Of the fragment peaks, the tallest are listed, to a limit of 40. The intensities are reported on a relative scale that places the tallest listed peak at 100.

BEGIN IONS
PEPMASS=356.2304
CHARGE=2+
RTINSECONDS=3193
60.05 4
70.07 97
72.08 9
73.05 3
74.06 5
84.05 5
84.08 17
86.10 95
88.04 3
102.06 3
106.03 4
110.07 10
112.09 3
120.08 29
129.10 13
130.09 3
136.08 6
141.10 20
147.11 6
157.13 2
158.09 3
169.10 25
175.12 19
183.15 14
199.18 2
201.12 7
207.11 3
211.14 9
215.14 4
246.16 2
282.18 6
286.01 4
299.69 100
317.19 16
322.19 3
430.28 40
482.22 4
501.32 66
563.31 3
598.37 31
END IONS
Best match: LPALAAR (confidence 99%)
Modified residues: none
Molecular formula: C32H58N10O8
Precursor error: +3.3 ppm
Intensity explained: 78%
Bonds covered: 6 of 6
Assigned peaks: {"70.07": "imm(P)", "86.10": "imm(L/I)", "112.09": "imm(R-NH3)", "141.10": "int. PA-CO", "158.09": "y1-NH3", "169.10": "int. PA", "175.12": "y1", "183.15": "a2", "211.14": "b2", "246.16": "y2", "282.18": "b3", "299.69": "y6++", "317.19": "y3", "430.28": "y4", "501.32": "y5", "598.37": "y6"}

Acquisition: The sample under study is from Homo sapiens. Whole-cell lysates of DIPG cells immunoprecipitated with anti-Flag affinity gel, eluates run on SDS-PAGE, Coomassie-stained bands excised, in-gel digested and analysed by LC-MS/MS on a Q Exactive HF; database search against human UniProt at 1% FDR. Sample conditions: material: anti-Flag immunoprecipitate from whole-cell lysate; extract: Flag affinity pull-down, SDS-PAGE gel bands. Proteins were digested with trypsin. Acquired on Q Exactive HF with HCD.